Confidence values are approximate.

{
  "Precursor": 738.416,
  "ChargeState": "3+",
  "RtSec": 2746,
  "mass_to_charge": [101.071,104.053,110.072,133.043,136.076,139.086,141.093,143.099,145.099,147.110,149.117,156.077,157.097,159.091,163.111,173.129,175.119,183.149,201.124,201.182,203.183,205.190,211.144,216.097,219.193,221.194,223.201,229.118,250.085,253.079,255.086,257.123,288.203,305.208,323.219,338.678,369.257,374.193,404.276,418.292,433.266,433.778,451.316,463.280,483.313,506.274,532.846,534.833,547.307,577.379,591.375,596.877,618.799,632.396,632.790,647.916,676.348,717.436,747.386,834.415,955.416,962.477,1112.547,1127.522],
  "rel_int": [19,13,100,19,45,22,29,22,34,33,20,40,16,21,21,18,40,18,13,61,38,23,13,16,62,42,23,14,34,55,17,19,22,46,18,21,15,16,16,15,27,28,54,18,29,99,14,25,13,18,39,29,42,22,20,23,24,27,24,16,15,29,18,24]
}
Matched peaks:
101.071,imm(Q)
175.119,y1
369.257,b1++
433.778,b2++
483.313,b3++
506.274,y4
532.846,b4++
596.877,b5++
632.396,b6++
Sequences that fit:
1. (itraq8)-K(itraq8)EVVQALESDPSFR - firm, 99%
PTMs: an iTRAQ 8-plex tag on the N-terminus and an iTRAQ 8-plex tag on K1
Elemental formula: C84[13C]14H161N25[15N]2O30
Calculated monoisotopic mass: 2212.2313 Da
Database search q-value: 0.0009
Taxon: Penaeus vannamei
Specificity: one end was not made by the enzyme
Order not fixed by the main ion series: L7-D10, P11-F13

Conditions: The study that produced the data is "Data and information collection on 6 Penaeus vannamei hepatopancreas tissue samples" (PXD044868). Sample source (organism): Penaeus vannamei. Protease used: trypsin. The peptides were measured on Q Exactive HF.